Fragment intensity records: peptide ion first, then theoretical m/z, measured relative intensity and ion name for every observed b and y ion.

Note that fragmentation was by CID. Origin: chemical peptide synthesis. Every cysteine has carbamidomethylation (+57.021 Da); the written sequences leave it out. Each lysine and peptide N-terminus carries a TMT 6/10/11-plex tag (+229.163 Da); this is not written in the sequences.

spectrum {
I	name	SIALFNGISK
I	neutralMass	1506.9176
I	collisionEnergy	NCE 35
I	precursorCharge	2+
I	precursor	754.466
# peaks
894.52: 10000 "y6"
614.41: 9399 "b4"
501.32: 8999 "b3"
463.31: 6099 "y2"
1078.65: 6001 "y8"
633.41: 5498 "y4"
1007.61: 5000 "y7"
430.29: 4600 "b2"
747.46: 3999 "y5"
875.52: 3899 "b6"
1045.62: 3501 "b8"
317.20: 3000 "b1"
932.54: 2800 "b7"
376.28: 2400 "y1"
761.48: 2100 "b5"
1191.73: 2000 "y9"
1132.66: 1700 "b9"
576.39: 1400 "y3"
596.37: 200 "y9²⁺"
447.77: 100 "y6²⁺"
}

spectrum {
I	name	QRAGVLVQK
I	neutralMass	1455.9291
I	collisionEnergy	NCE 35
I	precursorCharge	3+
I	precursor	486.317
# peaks
376.28: 10000 "y1"
504.33: 9517 "y2"
472.31: 7744 "y7²⁺"
427.77: 6289 "b6²⁺"
603.40: 4678 "y3"
541.34: 3708 "b8²⁺"
550.36: 3225 "y8²⁺"
408.28: 3064 "y5²⁺"
642.39: 2581 "b4"
371.23: 2258 "b5²⁺"
358.23: 1936 "b1"
436.79: 1774 "y6²⁺"
716.49: 1451 "y4"
815.56: 1290 "y5"
257.67: 1129 "b2²⁺"
585.37: 1129 "b3"
741.46: 1129 "b5"
854.54: 1129 "b6"
358.75: 968 "y4²⁺"
514.33: 968 "b2"
302.21: 806 "y3²⁺"
321.70: 806 "b4²⁺"
953.61: 645 "b7"
943.61: 484 "y7"
252.67: 323 "y2²⁺"
293.19: 323 "b3²⁺"
872.58: 323 "y6"
1081.67: 161 "b8"
}

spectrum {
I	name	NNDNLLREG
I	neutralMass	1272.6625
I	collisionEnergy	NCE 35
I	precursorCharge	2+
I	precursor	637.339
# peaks
573.28: 10000 "b3"
701.39: 9302 "y6"
535.30: 3899 "b7²⁺"
800.41: 2400 "b5"
599.82: 2200 "b8²⁺"
913.49: 2000 "b6"
687.33: 1500 "b4"
344.21: 1400 "b1"
930.46: 800 "y8"
587.35: 600 "y5"
361.18: 500 "y3"
458.26: 500 "b2"
474.27: 300 "y4"
816.42: 300 "y7"
}

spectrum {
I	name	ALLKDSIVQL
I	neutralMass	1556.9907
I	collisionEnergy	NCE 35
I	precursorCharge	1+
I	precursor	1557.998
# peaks
999.66: 10000 "b5"
1298.84: 9600 "b8"
1426.90: 8198 "b9"
1199.78: 7700 "b7"
1086.69: 3799 "b6"
884.63: 2200 "b4"
1257.80: 1100 "y9"
1031.63: 900 "y7"
1144.71: 800 "y8"
527.38: 300 "b3"
}